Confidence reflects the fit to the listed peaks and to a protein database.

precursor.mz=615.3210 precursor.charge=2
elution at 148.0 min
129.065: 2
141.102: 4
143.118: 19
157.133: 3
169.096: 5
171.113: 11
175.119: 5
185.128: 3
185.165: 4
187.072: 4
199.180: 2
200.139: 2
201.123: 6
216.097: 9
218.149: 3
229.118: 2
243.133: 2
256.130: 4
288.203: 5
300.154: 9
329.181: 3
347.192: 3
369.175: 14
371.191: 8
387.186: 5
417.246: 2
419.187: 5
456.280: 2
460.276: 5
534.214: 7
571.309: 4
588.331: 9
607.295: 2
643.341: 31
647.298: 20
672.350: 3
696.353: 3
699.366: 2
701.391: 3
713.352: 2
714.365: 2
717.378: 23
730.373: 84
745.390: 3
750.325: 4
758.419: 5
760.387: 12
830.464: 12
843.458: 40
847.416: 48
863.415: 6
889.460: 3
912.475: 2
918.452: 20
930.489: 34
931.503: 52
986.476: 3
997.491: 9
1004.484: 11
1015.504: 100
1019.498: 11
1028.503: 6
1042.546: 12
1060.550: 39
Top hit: ADLSISPEEIR, probability 99%
PTMs: none | Formula: C52H88N14O20 | Monoisotopic mass: 1228.6299 Da | Precursor error: -2.0 ppm | Intensity explained: 30% | From protein: ATP synthase subunit alpha (atpA, A0A2I1I0R3) | Location: 2-12 | Measured neutral mass: 1228.627 Da | Order not fixed by the main ion series: A1-D2, P7-E8
Ion assignments:
129.065: 2 ?
141.102: 4 ?
143.118: 19 ?
157.133: 3 ?
169.096: 5 ?
171.113: 11 ?
175.119: 5 y1
185.128: 3 ?
185.165: 4 ?
187.072: 4 b2
199.180: 2 ?
200.139: 2 ?
201.123: 6 ?
216.097: 9 ?
218.149: 3 ?
229.118: 2 ?
243.133: 2 ?
256.130: 4 ?
288.203: 5 y2
300.154: 9 b3
329.181: 3 ?
347.192: 3 ?
369.175: 14 b4-18
371.191: 8 ?
387.186: 5 b4
417.246: 2 y3
419.187: 5 ?
456.280: 2 ?
460.276: 5 ?
534.214: 7 ?
571.309: 4 ?
588.331: 9 ?
607.295: 2 ?
643.341: 31 y5
647.298: 20 ?
672.350: 3 ?
696.353: 3 ?
699.366: 2 ?
701.391: 3 ?
713.352: 2 y6-17
714.365: 2 ?
717.378: 23 ?
730.373: 84 y6
745.390: 3 ?
750.325: 4 ?
758.419: 5 ?
760.387: 12 ?
830.464: 12 ?
843.458: 40 y7
847.416: 48 ?
863.415: 6 ?
889.460: 3 ?
912.475: 2 y8-18
918.452: 20 ?
930.489: 34 y8
931.503: 52 ?
986.476: 3 ?
997.491: 9 ?
1004.484: 11 ?
1015.504: 100 ?
1019.498: 11 ?
1028.503: 6 ?
1042.546: 12 ?
1060.550: 39 ?

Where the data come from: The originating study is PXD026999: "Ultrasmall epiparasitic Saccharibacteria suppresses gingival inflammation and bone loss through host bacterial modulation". Sampled organism(s): Schaalia odontolytica. Sample conditions: material: cell wall; medium: brain heart infusion (BHI) broth; time: 24 h growth; extract: mutanolysin-released cell wall proteins. Proteins were subjected to digestion with trypsin. What were the spectra measured on? Orbitrap Fusion.